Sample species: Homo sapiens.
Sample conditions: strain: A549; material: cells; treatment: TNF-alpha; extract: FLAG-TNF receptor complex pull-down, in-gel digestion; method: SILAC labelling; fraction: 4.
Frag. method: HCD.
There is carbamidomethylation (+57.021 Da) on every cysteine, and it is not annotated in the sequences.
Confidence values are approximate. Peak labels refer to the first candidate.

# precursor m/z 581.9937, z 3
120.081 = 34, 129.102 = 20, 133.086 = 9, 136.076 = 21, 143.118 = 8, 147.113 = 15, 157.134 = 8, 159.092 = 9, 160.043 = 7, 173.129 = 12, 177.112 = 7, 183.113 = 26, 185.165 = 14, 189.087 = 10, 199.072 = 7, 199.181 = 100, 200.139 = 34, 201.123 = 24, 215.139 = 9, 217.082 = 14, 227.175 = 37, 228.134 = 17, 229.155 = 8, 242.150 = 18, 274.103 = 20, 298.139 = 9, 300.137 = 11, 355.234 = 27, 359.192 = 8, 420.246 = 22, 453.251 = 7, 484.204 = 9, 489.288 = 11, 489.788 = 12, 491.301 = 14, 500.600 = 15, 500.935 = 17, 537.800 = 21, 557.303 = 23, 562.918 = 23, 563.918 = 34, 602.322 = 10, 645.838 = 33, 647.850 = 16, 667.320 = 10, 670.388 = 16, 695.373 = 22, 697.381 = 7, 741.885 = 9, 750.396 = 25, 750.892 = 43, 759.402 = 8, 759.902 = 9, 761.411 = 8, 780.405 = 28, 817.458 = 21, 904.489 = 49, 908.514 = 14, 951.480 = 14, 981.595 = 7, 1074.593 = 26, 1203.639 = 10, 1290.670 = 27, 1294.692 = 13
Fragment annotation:
120.081	Imm-F
129.102	y1-18
147.113	y1
173.129	internal-LS-28
183.113	internal-LS-18
189.087	internal-SE-28
199.072	internal-SE-18
199.181	a2
200.139	internal-QV-28
201.123	internal-LS
217.082	internal-SE
227.175	b2
228.134	internal-QV
229.155	y2-17
242.150	internal-LQ
274.103	internal-SEG
355.234	b3
420.246	y4
537.800	y10^2
557.303	y5
602.322	y11^2
645.838	y12^2
695.373	y13^2
697.381	b13-18^2
750.396	y14-18^2
750.892	y14-17^2
759.402	y14^2
759.902	y14^2 M+1
817.458	y7
904.489	y8
1074.593	b10
1203.639	y11
1290.670	y12
Peptide call: LLQVSEGLSFLHSSVK
Estimated confidence: 0.99
Mods: none; Chemical formula: C79H130N20O24; Cleavages seen: 11 of 15; Source protein: SCY1-like protein 2 (SCYL2, Q6P3W7); Precursor neutral mass: 1742.959 Da